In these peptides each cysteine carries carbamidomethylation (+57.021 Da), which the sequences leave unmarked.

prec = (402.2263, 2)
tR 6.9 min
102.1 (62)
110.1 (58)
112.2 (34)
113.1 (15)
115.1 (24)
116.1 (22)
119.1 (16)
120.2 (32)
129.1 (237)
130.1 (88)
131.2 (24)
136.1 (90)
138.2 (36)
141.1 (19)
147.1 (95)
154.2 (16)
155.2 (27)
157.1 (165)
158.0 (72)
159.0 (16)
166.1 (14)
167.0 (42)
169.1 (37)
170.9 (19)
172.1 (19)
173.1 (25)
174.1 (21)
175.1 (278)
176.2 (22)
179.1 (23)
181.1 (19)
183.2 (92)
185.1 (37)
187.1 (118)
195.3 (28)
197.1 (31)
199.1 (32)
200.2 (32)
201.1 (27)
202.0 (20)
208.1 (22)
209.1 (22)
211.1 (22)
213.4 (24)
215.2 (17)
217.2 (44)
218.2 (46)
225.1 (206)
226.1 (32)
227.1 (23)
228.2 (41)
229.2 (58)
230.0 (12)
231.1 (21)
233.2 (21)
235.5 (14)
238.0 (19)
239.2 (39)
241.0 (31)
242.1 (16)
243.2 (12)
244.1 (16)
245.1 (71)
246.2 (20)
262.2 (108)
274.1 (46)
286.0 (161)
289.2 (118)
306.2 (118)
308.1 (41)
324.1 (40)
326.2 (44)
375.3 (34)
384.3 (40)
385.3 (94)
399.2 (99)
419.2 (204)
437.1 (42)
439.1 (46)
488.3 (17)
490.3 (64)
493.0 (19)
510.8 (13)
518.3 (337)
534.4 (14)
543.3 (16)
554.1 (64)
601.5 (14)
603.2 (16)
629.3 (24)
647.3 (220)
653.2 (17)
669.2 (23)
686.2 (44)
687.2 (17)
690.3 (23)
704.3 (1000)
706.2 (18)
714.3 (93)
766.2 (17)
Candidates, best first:
1. VGEVLMR - secure
Chemical formula: C34H62N10O10S
Theoretical neutral mass: 802.4371 Da
Matched intensity: 47%
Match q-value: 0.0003
Labelled peaks: {"175.1": "y1", "306.2": "y2", "419.2": "y3", "518.3": "y4", "647.3": "y5", "704.3": "y6", "157.1": "b2", "286.0": "b3", "385.3": "b4", "289.2": "y2-17", "129.1": "a2"}

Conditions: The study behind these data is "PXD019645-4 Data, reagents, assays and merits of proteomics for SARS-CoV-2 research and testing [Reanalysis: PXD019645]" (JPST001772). enzyme=trypsin. Tandem mass spectra were obtained on Orbitrap Fusion Lumos. Fragment tolerance: 0.5 m/z.